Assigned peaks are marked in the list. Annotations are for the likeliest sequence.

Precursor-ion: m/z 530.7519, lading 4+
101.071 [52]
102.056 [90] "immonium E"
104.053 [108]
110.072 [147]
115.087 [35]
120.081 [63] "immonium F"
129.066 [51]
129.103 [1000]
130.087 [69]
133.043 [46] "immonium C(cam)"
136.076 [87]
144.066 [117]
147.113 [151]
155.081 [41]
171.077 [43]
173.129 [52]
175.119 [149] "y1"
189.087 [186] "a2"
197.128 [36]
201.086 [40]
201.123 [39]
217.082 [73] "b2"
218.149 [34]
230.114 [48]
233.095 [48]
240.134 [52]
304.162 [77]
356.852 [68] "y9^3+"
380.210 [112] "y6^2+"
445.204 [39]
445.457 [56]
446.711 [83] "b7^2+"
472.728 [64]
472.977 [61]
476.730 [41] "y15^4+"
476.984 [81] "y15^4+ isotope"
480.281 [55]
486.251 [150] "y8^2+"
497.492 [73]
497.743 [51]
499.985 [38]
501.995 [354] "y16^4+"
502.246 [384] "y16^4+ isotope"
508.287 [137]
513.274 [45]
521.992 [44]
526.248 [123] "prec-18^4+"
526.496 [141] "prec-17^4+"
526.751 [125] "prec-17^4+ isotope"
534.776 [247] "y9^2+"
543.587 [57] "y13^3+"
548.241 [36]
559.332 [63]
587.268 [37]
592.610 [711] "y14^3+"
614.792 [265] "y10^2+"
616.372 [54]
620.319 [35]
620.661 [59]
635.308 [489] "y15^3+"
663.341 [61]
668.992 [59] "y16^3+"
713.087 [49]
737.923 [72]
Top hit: DTKFREDC[+57.0215]PPDREELGR
How sure: 0.99
Molecular formula: C87H138N28O32S
Calculated monoisotopic mass: 2118.9753 Da
Intensity explained: 54%
Backbone bonds with an ion: 9 of 16
Protein: FAD-linked sulfhydryl oxidase ALR (GFER, P55789)
Taxon: Homo sapiens
Neutral mass: 2118.978 Da
Residues the ladder does not order: R5-D7, P10-D11, R12-G16

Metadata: The origin of the sample is Homo sapiens. Peptides were produced with trypsin as the protease. MS/MS fragmentation: HCD.